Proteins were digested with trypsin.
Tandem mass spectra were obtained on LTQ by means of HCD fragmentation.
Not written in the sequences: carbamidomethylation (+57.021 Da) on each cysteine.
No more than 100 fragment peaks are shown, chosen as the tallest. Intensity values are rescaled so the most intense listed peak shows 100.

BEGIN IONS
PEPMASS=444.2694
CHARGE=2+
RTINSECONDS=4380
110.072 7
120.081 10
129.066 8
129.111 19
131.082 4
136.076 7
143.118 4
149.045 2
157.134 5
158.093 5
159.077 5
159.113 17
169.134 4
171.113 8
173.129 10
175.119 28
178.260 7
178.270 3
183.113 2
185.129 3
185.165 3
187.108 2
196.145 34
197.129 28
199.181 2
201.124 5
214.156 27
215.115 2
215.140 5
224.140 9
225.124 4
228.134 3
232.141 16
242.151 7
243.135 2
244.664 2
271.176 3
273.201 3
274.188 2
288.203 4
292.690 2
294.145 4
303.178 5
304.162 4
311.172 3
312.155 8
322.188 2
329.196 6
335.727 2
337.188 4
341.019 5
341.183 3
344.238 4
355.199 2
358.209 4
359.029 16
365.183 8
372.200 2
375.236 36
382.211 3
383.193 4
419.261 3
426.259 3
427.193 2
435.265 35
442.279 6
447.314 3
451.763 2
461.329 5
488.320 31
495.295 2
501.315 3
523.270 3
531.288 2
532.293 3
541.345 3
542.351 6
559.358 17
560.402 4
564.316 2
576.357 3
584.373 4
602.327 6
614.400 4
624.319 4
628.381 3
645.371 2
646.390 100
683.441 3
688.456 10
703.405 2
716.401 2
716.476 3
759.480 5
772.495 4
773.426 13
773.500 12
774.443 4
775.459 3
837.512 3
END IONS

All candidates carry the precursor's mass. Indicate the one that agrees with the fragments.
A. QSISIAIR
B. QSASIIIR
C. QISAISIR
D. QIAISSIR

C (QISAISIR). The b and y ion matches total 4 for A, 3 for B, 9 for C and 6 for D.

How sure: probable
Other contenders: QLSALSLR, unlikely
Peak annotations under the best match: 646.390 (y6), 375.236 (y3), 435.265 (prec-H2O^2), 488.320 (y4), 175.119 (y1), 214.156 (a2), 559.358 (y5), 173.129 (IS-CO internal), 224.140 (b2-H2O), 312.155 (b3-NH3), 242.151 (b2), 159.077 (SA internal), 157.134 (AI-CO internal), 759.480 (y7), 201.124 (IS internal), 158.093 (y1-NH3), 288.203 (y2), 131.082 (SA-CO internal), 225.124 (b2-NH3), 358.209 (y3-NH3), 383.193 (b4-NH3), 628.381 (y6-H2O), 541.345 (y5-H2O), 271.176 (y2-NH3), 311.172 (b3-H2O), 382.211 (b4-H2O), 185.129 (AI internal), 244.664 (y4^2), 183.113 (IS-H2O internal), 495.295 (b5-H2O)